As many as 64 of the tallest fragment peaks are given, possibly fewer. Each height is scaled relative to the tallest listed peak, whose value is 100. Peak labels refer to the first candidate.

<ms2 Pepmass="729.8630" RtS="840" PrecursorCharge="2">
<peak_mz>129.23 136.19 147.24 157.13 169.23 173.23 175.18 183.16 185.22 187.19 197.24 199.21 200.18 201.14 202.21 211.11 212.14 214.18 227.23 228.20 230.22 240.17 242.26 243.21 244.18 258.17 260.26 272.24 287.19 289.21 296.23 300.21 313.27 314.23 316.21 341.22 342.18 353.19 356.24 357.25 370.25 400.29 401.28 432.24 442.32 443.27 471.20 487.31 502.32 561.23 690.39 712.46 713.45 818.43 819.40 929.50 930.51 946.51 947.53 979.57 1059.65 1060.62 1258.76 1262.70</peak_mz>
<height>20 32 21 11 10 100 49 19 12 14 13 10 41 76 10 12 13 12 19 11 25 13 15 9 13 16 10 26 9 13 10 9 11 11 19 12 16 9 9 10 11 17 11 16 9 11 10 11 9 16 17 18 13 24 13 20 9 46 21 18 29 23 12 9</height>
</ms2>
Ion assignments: y1-H2O = 157.13, a2 = 173.23, y1 = 175.18, b2-H2O = 183.16, b2 = 201.14, a3 = 244.18, b3 = 272.24, y2-NH3 = 287.19, b4 = 400.29, y3 = 432.24, y4 = 561.23, y5 = 690.39, y6 = 818.43, y6 M+1 = 819.40, y7-NH3 = 929.50, y7-NH3 M+1 = 930.51, y7 = 946.51, y7 M+1 = 947.53, y8 = 1059.65, y8 M+1 = 1060.62, y10 = 1258.76
Putative IDs:
1. SLAQIQQEEQER: high
Calculated mass: 1457.7110 Da; Error: +0.3 ppm; Share of listed intensity explained: 49%; Bond coverage: 9 of 11; From protein: GIGYF family protein CG11148 isoform X1 (410003, A0A7M7GSB5); Position in protein: 1123-1134; Taxon: Apis mellifera

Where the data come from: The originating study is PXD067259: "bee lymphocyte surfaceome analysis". Taxon: Apis mellifera. Conditions of this sample: material: hemocytes; extract: cell-surface tryptic shaving peptides. The proteins were cleaved with trypsin. Instrument: Orbitrap Exploris 240, HCD. Fragment m/z values are accurate only to about 0.5.